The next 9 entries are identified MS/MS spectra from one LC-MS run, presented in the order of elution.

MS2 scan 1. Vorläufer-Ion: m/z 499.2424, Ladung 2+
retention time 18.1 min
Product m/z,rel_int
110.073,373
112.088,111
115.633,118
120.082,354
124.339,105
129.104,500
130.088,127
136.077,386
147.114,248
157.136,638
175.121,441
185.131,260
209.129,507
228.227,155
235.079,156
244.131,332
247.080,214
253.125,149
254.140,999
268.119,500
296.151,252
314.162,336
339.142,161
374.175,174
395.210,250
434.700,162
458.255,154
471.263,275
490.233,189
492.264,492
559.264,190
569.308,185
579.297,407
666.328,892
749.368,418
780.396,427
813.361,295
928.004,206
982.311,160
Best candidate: ALM[+15.9949]SSPYGR (very strong, 99%)
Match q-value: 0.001
Precursor neutral mass: 996.470 Da
Annotated peaks: y1 (175.121) | y3 (395.210) | y4 (492.264) | y5 (579.297) | y6 (666.328) | y7 (813.361) | b2 (185.131) | y7-CH4SO (749.368) | b3-H2O (314.162) | a2 (157.136) | immonium R-NH3 (112.088) | immonium Y (136.077)

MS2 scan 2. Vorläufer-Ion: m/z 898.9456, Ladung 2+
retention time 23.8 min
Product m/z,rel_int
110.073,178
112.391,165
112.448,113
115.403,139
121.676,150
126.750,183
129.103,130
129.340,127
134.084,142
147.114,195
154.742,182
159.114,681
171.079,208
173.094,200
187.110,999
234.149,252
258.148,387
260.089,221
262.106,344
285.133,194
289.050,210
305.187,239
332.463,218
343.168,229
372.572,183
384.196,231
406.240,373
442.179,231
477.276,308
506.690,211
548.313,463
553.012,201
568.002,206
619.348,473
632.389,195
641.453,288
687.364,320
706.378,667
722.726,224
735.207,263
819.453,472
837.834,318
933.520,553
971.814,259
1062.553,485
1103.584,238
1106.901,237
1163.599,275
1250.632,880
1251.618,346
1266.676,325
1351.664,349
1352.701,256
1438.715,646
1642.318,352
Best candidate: SVATSTSTENLSAAATASK (very strong, 99%)
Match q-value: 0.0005
Precursor neutral mass: 1795.877 Da
Annotated peaks: y1 (147.114) | y2 (234.149) | y3 (305.187) | y5 (477.276) | y6 (548.313) | y7 (619.348) | y8 (706.378) | y10 (933.520) | y11 (1062.553) | y12 (1163.599) | y13 (1250.632) | y15 (1438.715) | b2 (187.110) | b3 (258.148) | y1-H2O (129.103) | a2 (159.114) | internal AT (173.094)

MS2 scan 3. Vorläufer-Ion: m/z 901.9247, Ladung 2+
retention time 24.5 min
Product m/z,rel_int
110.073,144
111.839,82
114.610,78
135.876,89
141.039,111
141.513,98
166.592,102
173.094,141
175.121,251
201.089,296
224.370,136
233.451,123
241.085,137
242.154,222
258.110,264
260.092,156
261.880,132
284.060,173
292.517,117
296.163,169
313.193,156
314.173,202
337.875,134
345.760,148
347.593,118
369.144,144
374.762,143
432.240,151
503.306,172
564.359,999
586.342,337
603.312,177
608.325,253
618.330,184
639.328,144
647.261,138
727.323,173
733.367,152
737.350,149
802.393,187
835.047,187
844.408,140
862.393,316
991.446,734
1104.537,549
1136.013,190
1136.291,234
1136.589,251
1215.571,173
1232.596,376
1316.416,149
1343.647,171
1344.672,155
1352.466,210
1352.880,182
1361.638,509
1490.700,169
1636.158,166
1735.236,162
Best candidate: EALQEQLEEDDEAKR (very strong, 99%)
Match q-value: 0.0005
Precursor neutral mass: 1801.835 Da
Annotated peaks: y1 (175.121) | y4 (503.306) | y5 (618.330) | y6 (733.367) | y7 (862.393) | y8 (991.446) | y9 (1104.537) | y10 (1232.596) | y11 (1361.638) | b2 (201.089) | b3 (314.173) | y7-H2O (844.408) | y10-NH3 (1215.571) | y11-H2O (1343.647) | b3-H2O (296.163) | a2 (173.094) | internal ALQ (313.193)

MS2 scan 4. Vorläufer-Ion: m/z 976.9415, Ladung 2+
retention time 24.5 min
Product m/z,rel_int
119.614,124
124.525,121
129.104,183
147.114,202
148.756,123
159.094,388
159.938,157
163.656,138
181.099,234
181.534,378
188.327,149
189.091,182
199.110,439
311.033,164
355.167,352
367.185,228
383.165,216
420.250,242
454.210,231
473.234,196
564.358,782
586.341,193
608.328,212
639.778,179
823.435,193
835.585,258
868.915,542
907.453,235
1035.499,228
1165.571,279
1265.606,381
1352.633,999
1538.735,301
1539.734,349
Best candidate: SEPTWSTEQQTEESSVK (strong, 90%)
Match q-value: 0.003
Precursor neutral mass: 1951.868 Da
Annotated peaks: y1 (147.114) | y4 (420.250) | y8 (907.453) | y9 (1035.499) | y11 (1265.606) | y12 (1352.633) | y13 (1538.735) | y15^2 (868.915) | y1-H2O (129.104) | a2 (189.091) | immonium W (159.094) | y13+i (1539.734)

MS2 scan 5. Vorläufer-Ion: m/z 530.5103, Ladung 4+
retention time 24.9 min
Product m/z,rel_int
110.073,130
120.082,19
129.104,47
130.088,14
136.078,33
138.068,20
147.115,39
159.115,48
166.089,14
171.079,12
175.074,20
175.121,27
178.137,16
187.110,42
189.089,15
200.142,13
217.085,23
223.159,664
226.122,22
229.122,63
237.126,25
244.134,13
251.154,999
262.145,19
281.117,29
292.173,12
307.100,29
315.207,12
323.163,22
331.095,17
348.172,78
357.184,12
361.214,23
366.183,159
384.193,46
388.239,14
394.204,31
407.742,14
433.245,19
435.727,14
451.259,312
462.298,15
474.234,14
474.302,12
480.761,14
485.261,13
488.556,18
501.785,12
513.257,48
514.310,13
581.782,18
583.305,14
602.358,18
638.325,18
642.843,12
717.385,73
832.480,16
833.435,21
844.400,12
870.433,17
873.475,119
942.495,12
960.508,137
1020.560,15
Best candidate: SKEEQELIYEHQESLEK (strong, 90%)
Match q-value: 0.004
Precursor neutral mass: 2118.012 Da
Annotated peaks: y1 (147.115) | y7^2 (435.727) | y9^2 (581.782) | y10^2 (638.325) | y1-H2O (129.104) | y1-NH3 (130.088) | immonium H (110.073) | immonium Y (136.078)

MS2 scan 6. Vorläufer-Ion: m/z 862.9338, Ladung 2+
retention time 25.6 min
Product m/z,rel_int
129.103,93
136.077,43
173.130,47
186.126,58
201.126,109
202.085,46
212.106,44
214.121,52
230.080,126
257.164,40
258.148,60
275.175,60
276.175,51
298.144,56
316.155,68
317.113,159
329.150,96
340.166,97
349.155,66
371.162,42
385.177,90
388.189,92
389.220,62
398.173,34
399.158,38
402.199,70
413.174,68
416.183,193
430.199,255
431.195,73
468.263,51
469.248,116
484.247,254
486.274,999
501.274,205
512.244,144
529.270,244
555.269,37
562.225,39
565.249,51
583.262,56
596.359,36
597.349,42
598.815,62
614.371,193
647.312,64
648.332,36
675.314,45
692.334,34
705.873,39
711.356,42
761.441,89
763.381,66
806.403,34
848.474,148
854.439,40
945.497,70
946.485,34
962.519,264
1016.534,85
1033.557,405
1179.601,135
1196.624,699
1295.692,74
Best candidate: LSDNVYANSFKPNQK (very strong, 99%)
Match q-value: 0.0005
Precursor neutral mass: 1723.853 Da
Annotated peaks: y2 (275.175) | y3 (389.220) | y4 (486.274) | y5 (614.371) | y6 (761.441) | y7 (848.474) | y8 (962.519) | y9 (1033.557) | y10 (1196.624) | y10^2 (598.815) | y11 (1295.692) | y14^2 (806.403) | b2 (201.126) | b3 (316.155) | b4 (430.199) | b5 (529.270) | b6 (692.334) | y1-H2O (129.103) | y2-H2O (257.164) | y2-NH3 (258.148) | y4-H2O (468.263) | y4-NH3 (469.248) | y5-NH3 (597.349) | y8-NH3 (945.497) | y9-NH3 (1016.534) | y10-NH3 (1179.601) | b3-H2O (298.144) | b4-NH3 (413.174) | b5-NH3 (512.244) | b6-NH3 (675.314) | a2 (173.130) | a5 (501.274) | precursor-NH3^2 (854.439) | internal NV-CO (186.126) | internal NS (202.085) | internal PN (212.106) | internal NV (214.121) | internal DN (230.080) | internal FK (276.175) | internal SDN (317.113) | internal DNV (329.150) | internal PNQ (340.166) | internal YAN (349.155) | internal SDNV (416.183) | immonium Y (136.077)

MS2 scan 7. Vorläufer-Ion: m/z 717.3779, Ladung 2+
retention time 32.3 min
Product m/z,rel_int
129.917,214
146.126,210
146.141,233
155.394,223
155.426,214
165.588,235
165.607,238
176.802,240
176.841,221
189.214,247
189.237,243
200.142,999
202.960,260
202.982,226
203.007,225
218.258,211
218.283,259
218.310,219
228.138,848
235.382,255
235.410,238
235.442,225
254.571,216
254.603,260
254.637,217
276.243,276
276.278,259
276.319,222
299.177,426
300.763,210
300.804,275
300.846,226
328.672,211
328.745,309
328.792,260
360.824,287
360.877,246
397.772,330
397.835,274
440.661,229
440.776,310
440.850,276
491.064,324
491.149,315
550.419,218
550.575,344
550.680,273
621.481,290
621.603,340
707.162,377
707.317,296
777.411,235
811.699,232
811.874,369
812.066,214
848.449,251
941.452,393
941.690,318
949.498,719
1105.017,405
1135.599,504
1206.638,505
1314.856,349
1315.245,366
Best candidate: NLASVTASDLDTVK (strong, 90%)
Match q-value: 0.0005
Precursor neutral mass: 1432.741 Da
Annotated peaks: y7 (777.411) | y8 (848.449) | y9 (949.498) | y11 (1135.599) | y12 (1206.638) | b2 (228.138) | b3 (299.177) | a2 (200.142)

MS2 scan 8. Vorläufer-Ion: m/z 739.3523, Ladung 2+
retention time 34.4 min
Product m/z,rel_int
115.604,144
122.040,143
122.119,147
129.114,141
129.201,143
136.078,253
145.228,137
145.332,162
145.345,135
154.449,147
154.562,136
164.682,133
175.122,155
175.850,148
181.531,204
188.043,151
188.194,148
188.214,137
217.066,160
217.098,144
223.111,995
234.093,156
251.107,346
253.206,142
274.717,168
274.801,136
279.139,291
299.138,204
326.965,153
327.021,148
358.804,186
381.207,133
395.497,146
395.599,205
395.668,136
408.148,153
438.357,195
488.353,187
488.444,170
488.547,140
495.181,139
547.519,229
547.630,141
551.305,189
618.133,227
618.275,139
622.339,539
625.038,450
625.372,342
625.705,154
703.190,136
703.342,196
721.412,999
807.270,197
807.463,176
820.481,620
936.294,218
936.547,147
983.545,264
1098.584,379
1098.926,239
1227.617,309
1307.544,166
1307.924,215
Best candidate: SYEDYVVATGFAR (very strong, 99%)
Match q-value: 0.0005
Precursor neutral mass: 1476.690 Da
Annotated peaks: y1 (175.122) | y5 (551.305) | y6 (622.339) | y7 (721.412) | y8 (820.481) | y9 (983.545) | y10 (1098.584) | y11 (1227.617) | b2 (251.107) | b4 (495.181) | a2 (223.111) | internal YED (408.148) | immonium R (129.114) | immonium Y (136.078)

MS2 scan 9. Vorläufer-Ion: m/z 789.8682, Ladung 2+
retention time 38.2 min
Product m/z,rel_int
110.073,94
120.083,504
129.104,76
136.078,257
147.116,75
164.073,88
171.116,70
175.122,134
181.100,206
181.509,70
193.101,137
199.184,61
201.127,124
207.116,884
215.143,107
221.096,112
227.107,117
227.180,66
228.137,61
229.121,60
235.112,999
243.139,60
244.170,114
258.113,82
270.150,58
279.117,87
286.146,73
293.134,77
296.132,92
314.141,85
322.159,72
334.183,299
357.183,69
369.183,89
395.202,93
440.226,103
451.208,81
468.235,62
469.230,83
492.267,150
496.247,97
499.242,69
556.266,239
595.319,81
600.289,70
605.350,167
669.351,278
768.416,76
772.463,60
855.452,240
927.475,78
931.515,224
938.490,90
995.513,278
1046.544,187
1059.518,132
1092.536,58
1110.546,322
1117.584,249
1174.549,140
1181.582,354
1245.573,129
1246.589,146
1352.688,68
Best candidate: SFVADGM[+15.9949]SVLSM[+15.9949]FR (very strong, 99%)
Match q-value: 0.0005
Precursor neutral mass: 1577.722 Da
Annotated peaks: y1 (175.122) | y3 (469.230) | y4 (556.266) | y5 (669.351) | y6 (768.416) | y7 (855.452) | y9 (1059.518) | y10 (1174.549) | y11 (1245.573) | b2 (235.112) | b3 (334.183) | y4-CH4SO (492.267) | y5-CH4SO (605.350) | y8-CH4SO (938.490) | y9-CH4SO (995.513) | y10-CH4SO (1110.546) | y11-CH4SO (1181.582) | a2 (207.116) | internal VAD (286.146) | immonium F (120.083)

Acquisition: Organism of origin: Drosophila melanogaster. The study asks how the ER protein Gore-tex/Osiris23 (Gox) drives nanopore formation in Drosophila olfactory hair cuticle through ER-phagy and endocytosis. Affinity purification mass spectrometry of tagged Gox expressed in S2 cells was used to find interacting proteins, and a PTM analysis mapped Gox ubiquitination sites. Sample conditions: strain: Schneider 2 (S2) cells; material: cultured cells; medium: Sf-900II serum-free medium. Protein digestion was performed with trypsin.